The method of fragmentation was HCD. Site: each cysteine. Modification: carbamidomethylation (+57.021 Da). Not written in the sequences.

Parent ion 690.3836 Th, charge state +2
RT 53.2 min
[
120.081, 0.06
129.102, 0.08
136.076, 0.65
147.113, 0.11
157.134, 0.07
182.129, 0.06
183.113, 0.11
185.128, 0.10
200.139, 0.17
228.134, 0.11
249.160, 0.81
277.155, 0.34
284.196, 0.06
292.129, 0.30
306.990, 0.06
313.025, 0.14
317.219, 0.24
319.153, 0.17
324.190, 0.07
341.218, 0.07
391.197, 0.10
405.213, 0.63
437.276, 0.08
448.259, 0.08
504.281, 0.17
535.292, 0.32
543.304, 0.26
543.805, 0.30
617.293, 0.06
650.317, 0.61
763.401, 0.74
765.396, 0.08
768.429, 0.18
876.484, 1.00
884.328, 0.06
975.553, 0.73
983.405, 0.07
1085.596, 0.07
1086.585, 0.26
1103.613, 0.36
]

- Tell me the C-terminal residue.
  Lysine, K.

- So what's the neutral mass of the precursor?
  Take the m/z, subtract 1.00728, multiply what remains by 2, and you get 1378.753 Da.

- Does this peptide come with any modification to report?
  None to report.

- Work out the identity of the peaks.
  y1 at 147.113, y3 at 317.219, y4 at 448.259, y5 at 535.292, y6 at 650.317, y7 at 763.401, y8 at 876.484, y9 at 975.553, y10 at 1103.613, b2 at 277.155, b3 at 405.213, b4 at 504.281, y1-H2O at 129.102, y10-H2O at 1085.596, y10-NH3 at 1086.585, y10-H2O^2 at 543.304, a2 at 249.160, internal-QV-CO at 200.139, internal-QV at 228.134, internal-YQ at 292.129, internal-QVL at 341.218, internal-YQV at 391.197, imm Y at 136.076, y10-H2O^2 iso1 at 543.805

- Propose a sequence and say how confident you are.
  LYQVLIDSMGLK
Estimated confidence: confident